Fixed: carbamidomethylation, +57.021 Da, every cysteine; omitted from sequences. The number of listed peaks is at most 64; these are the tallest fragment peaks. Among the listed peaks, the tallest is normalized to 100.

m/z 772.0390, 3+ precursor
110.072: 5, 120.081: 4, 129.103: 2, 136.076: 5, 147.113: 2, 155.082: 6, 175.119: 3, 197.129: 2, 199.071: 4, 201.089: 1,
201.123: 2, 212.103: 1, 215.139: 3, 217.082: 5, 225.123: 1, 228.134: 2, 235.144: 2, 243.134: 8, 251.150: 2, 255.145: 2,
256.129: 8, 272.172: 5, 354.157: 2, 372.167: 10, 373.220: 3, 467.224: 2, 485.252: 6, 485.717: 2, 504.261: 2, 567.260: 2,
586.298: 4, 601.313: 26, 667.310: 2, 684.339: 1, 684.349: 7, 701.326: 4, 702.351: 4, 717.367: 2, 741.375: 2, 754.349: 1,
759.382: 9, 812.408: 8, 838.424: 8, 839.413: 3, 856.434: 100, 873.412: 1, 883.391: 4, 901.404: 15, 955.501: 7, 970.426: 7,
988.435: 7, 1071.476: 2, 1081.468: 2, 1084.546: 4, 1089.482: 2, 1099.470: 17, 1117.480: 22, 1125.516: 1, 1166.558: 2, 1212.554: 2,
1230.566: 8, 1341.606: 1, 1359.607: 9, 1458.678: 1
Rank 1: SFHLTDAESELEVPGTPMTPR
Chance of being right: 99%
Calculated monoisotopic mass: 2313.0947 Da | Precursor mass error: +0.2 ppm | Explained intensity: 90% | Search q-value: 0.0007 | Measured neutral mass: 2313.095 Da | Order not fixed by the main ion series: S1-H3, A7-E8, G15-T16
Ions assigned: 856.434 [y8] | 601.313 [y5] | 1117.480 [b10] | 1099.470 [b10-18] | 901.404 [b8] | 372.167 [b3] | 1359.607 [b12] | 759.382 [y7] | 256.129 [int(PGT)] | 1230.566 [b11] | 243.134 [int(EL)] | 838.424 [y8-18] | 970.426 [b9-18] | 684.349 [y6-18] | 988.435 [b9] | 955.501 [y9] | 155.082 [int(PG)] | 485.252 [b4] | 110.072 [immonium H] | 217.082 [int(TD)] | 272.172 [y2] | 199.071 [int(TD-18)] | 1084.546 [y10] | 120.081 [immonium F] | 701.326 [b6] | 586.298 [b5] | 883.391 [b8-18] | 839.413 [y8-17] | 175.119 [y1] | 215.139 [int(LT)] | 373.220 [y3] | 255.145 [y2-17] | 354.157 [b3-18] | 485.717 [b9-18^2] | 504.261 [y4] | 1089.482 [a10] | 197.129 [int(VP)] | 1212.554 [b11-18] | 251.150 [int(HL)] | 741.375 [y7-18] | 467.224 [int(HLTD)] | 873.412 [a8] | 1458.678 [b13] | 1341.606 [b12-18] | 225.123 [int(EL-18)] | 201.089 [int(AE)] | 754.349 [b7-18]

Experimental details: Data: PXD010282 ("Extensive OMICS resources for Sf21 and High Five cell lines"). The study's record names Spodoptera frugiperda and Trichoplusia ni. Experimental condition: strain: Sf21; material: cells; extract: tryptic peptides, high pH reversed-phase prefractionated; method: MaxQuant Andromeda peak list, HCD FTMS. The protease used was trypsin. Where isotope peaks gave a fragment's charge, it was converted to its singly charged m/z.